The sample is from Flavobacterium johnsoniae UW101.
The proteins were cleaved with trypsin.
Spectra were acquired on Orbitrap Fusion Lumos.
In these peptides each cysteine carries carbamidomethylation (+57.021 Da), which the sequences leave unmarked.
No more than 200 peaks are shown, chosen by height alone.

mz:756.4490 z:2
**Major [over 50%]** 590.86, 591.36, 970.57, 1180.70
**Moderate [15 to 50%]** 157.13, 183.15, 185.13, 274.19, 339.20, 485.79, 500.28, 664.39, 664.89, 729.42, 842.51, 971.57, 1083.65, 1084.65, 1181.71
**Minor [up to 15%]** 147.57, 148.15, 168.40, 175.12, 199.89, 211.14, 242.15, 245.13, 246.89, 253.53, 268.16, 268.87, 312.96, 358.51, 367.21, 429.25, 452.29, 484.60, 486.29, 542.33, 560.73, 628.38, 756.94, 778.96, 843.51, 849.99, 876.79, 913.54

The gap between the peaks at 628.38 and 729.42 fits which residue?
The match is threonine (T): gap 101.04, residue mass 101.05.

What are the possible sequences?
ALFPIGALTKPEVR [0.99]

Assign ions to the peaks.
ion	m/z
a2	157.13
y1	175.12
internal-PI-28	183.15
b2	185.13
internal-PI	211.14
internal-IGA	242.15
internal-FP	245.13
internal-PIG	268.16
y2	274.19
internal-PIGA	339.20
b4	429.25
internal-PIGAL	452.29
y9^2	485.79
y9^2 isotope	486.29
y4	500.28
b5	542.33
y11^2	590.86
y11^2 isotope	591.36
y5	628.38
y12^2	664.39
y12^2 isotope	664.89
y6	729.42
y7	842.51
y7 isotope	843.51
y8	913.54
y9	970.57
y9 isotope	971.57
y10	1083.65
y10 isotope	1084.65
y11	1180.70
y11 isotope	1181.71

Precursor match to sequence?
theoretical_mz=756.4509; error=-2.4 ppm.

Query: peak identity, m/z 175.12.
The ion at m/z 175.12 is y1, corresponding to the last residue (R), charge 1+.

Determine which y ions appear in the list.
y1, y2, y4, y5, y6, y7, y8, y9, y10, y11 and y12.